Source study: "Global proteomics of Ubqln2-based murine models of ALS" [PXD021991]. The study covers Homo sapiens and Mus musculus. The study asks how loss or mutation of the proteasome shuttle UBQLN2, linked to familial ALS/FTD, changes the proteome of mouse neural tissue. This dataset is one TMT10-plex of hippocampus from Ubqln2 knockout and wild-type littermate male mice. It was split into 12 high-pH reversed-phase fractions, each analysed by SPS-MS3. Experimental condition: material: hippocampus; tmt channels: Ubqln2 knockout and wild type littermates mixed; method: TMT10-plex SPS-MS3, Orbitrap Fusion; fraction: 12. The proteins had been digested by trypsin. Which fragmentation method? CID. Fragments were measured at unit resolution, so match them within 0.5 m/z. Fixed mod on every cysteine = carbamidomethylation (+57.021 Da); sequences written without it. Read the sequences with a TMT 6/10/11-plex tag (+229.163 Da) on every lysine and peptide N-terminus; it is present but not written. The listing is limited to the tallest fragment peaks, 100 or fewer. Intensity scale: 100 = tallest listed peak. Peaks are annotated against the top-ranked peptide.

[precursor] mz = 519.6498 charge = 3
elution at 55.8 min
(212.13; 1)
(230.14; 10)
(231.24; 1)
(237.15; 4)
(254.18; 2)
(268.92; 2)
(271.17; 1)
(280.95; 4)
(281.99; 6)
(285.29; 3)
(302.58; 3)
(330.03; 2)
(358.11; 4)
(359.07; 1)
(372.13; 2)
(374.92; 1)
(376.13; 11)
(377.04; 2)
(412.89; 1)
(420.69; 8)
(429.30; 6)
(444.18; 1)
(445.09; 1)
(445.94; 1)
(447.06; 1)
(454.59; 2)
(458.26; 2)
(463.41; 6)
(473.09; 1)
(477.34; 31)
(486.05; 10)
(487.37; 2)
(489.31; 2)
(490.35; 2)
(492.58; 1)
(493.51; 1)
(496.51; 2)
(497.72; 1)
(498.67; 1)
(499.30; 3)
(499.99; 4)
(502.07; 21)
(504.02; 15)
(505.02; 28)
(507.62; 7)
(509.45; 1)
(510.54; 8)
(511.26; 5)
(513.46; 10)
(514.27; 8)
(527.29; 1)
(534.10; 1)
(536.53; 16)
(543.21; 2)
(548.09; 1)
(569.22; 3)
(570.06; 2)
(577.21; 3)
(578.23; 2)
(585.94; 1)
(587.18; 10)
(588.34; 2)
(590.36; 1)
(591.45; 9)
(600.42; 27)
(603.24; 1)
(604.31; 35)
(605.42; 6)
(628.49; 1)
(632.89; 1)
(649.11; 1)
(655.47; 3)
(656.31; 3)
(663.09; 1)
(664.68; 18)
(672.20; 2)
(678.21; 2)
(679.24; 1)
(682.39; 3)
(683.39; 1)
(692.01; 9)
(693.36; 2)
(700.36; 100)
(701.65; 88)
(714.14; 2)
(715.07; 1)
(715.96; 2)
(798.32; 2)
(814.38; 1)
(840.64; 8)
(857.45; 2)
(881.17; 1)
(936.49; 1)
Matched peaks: 376.13: y1; 604.31: y3; 302.58: y3²⁺; 429.30: y5²⁺; 536.53: y7²⁺; 600.42: y8²⁺; 587.18: b3; 700.36: b4; 477.34: b6²⁺; 569.22: b3-H2O; 682.39: b4-H2O; 458.26: a2; 486.05: b2 or y6²⁺; 591.45: b8²⁺ or y8-H2O²⁺; 377.04: y1 13C; 588.34: b3 13C; 605.42: y3 13C; 683.39: b4-H2O 13C
Matches:
#1 QQTLPRPMK | 0.99
Modifications: only the fixed ones
Chemical formula: C63[13C]8H123N17[15N]2O17S
Matched intensity: 44%
Bonds covered: 6 of 8
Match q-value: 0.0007
Measured neutral mass: 1555.928 Da
Order not fixed by the main ion series: P5-R6, P7-M8